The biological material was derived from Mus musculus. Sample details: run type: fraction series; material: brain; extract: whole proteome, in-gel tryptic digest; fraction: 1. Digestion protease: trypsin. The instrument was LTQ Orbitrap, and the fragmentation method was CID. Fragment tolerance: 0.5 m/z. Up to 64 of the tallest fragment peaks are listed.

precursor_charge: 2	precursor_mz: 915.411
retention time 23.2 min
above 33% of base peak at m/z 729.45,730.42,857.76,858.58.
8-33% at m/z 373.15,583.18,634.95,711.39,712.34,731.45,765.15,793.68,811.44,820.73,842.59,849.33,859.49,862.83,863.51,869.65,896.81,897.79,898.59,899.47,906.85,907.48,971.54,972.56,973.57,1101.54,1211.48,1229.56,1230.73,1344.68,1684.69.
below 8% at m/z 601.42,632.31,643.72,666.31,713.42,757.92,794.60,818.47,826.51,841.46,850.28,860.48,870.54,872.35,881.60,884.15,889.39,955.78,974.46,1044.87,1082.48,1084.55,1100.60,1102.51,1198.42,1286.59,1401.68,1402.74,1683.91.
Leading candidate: DEALD[Carbamidomethyl]EENKPGGQQDK, 35%; else DE[Carbamidomethyl]ALDEENKPGGQQDK, 10%; else D[Carbamidomethyl]EALDEENKPGGQQDK, 10%; else [Carbamidomethyl]-DEALDEENKPGGQQDK, 10%
Ions assigned for the leading candidate: {"373.15": "y3-17", "583.18": "b5-18", "601.42": "b5", "632.31": "y6", "711.39": "y7-18", "712.34": "b6-18 or y7-17", "729.45": "y7", "757.92": "y13^2+", "793.68": "y14^2+", "841.46": "b7-18", "842.59": "b15^2+", "857.76": "y8", "906.85": "precursor-18^2+", "971.54": "y9", "972.56": "y9 isotope", "973.57": "b8", "974.46": "b8 isotope", "1082.48": "y10-18", "1084.55": "b9-17", "1100.60": "y10", "1101.54": "b9", "1102.51": "b9 isotope", "1198.42": "b10", "1229.56": "y11", "1230.73": "y11 isotope", "1401.68": "y12", "1402.74": "y12 isotope", "1683.91": "b15"}